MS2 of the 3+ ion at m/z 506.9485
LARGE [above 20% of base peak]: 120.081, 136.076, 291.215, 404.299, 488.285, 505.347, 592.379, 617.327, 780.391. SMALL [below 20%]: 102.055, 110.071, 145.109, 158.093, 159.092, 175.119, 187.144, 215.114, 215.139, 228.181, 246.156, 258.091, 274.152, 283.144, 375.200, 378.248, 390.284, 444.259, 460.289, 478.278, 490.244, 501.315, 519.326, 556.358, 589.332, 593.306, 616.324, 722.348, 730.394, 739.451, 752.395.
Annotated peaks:
102.055  immonium E
120.081  immonium F
136.076  immonium Y
145.109  tag ion
187.144  int. TL-CO
215.139  int. TL
246.156  a1
274.152  b1
291.215  y1
375.200  b2
404.299  y2
460.289  a3
488.285  b3
505.347  y3
589.332  a4
592.379  y4
617.327  b4
739.451  y5
752.395  a5
780.391  b5
Sequence: [iTRAQ4plex]-ETLEYFSTLK[iTRAQ4plex]
Assignment confidence: confident
PTMs: an iTRAQ 4-plex tag on the N-terminus and an iTRAQ 4-plex tag on K10; Chemical formula: C65[13C]6H111N13[15N]2O21; Share of listed intensity explained: 80%; Bonds covered: 9 of 9; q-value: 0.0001; Organism: Mus musculus; Observed mass: 1517.824 Da

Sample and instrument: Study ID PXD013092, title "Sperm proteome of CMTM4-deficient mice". Source organism: Mus musculus. Digestion was done with trypsin. Spectrometer: Q Exactive.